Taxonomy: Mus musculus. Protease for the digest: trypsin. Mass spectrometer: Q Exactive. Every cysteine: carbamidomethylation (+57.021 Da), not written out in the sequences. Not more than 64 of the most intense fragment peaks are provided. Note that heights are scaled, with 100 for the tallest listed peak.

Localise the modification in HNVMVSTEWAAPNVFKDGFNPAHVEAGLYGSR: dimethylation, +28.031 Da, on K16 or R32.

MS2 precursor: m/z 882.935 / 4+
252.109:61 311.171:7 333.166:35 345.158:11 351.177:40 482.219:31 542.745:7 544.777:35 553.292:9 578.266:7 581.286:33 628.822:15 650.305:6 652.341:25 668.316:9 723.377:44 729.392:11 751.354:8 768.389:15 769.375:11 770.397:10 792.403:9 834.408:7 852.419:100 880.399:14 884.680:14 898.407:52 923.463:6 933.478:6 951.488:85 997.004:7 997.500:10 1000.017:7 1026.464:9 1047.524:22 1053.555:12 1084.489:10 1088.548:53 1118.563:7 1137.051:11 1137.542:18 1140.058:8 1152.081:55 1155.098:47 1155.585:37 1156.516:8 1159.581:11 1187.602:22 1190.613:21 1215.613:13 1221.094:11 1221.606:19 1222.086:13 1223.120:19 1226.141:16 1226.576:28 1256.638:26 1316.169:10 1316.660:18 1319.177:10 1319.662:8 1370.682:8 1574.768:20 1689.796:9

Result: site K16, HNVMVSTEWAAPNVFK[Dimethyl]DGFNPAHVEAGLYGSR. Looking at y8+ at 852.419, y9+ at 951.488 and y10+ at 1088.548, the match is with K16, not with R32.

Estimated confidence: probable, 90%
Ions assigned:
* 252.109 = b2+
* 311.171 = int(PNV)
* 333.166 = b3-H2O+
* 345.158 = int(NVM)
* 351.177 = b3+
* 482.219 = b4+
* 542.745 = b9++
* 544.777 = y10++
* 553.292 = a5+
* 578.266 = b10++
* 581.286 = b5+
* 628.822 = y12++
* 650.305 = b6-H2O+
* 652.341 = y6+
* 668.316 = b6+
* 723.377 = y7+
* 729.392 = int(PNVFK[Dimethyl]D)
* 751.354 = b7-H2O+
* 768.389 = y21+++
* 834.408 = y8-H2O+
* 852.419 = y8+
* 880.399 = b8-H2O+
* 898.407 = b8+
* 923.463 = y17++
* 933.478 = y9-H2O+
* 951.488 = y9+
* 997.004 = y18++
* 997.500 = y18++ M+1
* 1084.489 = b9+
* 1088.548 = y10+
* 1137.051 = b20++
* 1152.081 = y21++
* 1159.581 = y11+
* 1187.602 = y22++
* 1221.094 = b22++
* 1223.120 = y23++
* 1256.638 = y12+
* 1316.169 = y24++
* 1316.660 = y24++ M+1
* 1370.682 = y13+
* 1574.768 = y15+
* 1689.796 = y16+